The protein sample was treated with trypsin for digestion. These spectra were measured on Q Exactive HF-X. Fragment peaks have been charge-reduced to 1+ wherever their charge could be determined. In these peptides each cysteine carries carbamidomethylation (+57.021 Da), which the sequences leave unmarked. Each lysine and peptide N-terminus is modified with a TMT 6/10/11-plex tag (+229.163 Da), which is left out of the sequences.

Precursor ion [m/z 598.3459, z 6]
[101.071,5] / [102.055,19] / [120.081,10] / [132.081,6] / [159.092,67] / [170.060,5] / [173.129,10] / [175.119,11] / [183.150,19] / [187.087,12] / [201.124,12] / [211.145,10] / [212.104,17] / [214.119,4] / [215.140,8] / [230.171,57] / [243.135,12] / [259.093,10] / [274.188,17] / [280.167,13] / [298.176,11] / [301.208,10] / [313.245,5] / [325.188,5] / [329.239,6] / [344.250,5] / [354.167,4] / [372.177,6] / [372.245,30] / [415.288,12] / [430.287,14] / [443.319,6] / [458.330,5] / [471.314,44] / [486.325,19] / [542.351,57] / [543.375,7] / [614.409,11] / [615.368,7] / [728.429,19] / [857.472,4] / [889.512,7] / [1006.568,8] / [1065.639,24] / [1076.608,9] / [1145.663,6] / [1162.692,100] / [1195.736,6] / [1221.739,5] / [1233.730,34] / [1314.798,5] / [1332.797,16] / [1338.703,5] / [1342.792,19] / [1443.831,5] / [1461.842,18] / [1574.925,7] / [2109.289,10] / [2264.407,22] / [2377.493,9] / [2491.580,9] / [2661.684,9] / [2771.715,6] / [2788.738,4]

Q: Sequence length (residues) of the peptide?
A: The peptide is 27 residues long.

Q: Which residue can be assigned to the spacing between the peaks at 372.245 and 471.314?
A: Observed difference: 99.069. Matching residue: valine (V). Residue mass: 99.068.

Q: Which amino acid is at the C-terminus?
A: R, that is, arginine.

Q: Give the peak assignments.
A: y1 +R = 175.119, y2 +V = 274.188, y7 = 1065.639, y8 +P = 1162.692, y9 +A = 1233.730, y10 +V = 1332.797, y11 +E = 1461.842, y12 +I = 1574.925, b1 +A = 301.208, b2 +A = 372.245, b3 +V = 471.314, b4 +A = 542.351, b5 +W = 728.429, b6 +E = 857.472, b9 +AGK = 1342.792, y8-NH3 = 1145.663, y10-H2O = 1314.798, y11-H2O = 1443.831, a2 = 344.250, a3 = 443.319, int LS-CO = 173.129, int PL-CO = 183.150, int LS = 201.124, int PL = 211.145, int IE-CO = 215.140, int IE = 243.135, int EE = 259.093, int PLS-H2O = 280.167, int PLS = 298.176, int IEE-H2O = 354.167, int IEE = 372.177, int GK = 415.288, int AGK = 486.325, int EAGK = 615.368, int PPKAHE = 889.512, immonium E = 102.055, immonium W = 159.092, cleaved tag = 230.171

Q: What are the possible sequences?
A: AAVAWEAGKPLSIEEIEVAPPKAHEVR (firm)

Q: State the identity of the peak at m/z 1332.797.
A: That peak, m/z 1332.797, is y10: the last 10 residues (VAPPKAHEVR), charge 1+.

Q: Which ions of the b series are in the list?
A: b1, b2, b3, b4, b5, b6 and b9.

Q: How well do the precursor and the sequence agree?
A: By calculation the m/z is 598.3462, which means an error of -0.5 ppm.